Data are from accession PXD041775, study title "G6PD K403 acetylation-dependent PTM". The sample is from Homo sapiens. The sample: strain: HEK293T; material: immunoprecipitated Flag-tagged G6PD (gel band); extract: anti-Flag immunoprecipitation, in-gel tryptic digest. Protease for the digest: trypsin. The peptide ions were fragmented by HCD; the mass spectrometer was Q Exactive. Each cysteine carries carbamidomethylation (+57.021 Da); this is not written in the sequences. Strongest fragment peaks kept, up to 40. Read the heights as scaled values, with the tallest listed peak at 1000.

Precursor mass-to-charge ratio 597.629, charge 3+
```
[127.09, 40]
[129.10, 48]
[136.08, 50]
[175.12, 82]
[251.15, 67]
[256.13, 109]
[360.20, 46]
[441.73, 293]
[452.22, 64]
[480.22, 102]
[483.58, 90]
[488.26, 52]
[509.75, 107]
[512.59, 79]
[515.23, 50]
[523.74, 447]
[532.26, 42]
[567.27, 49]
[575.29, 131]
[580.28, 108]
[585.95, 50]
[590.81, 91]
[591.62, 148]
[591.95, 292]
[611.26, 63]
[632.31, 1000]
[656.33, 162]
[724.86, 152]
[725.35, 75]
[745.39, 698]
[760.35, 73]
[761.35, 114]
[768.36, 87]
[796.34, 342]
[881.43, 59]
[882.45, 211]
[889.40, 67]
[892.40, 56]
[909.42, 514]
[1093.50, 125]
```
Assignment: (fo)-LNSHMNALHLGSQANR
Estimated confidence: 0.80
Neutral mass: 1789.865 Da
Matched peaks: 175.12 is y1; 251.15 is internal-LH; 256.13 is b2; 360.20 is y3; 441.73 is y8++; 452.22 is a4; 480.22 is b4; 483.58 is y13+++; 488.26 is y4; 512.59 is y14+++; 515.23 is b9-NH3++; 523.74 is b9++; 575.29 is y5; 580.28 is b10++; 590.81 is y11++; 591.62 is parent-H2O+++; 591.95 is parent-NH3+++; 611.26 is b5; 632.31 is y6; 656.33 is y12++; 724.86 is y13++; 745.39 is y7; 796.34 is b7; 881.43 is a8; 882.45 is y8; 892.40 is b8-NH3; 909.42 is b8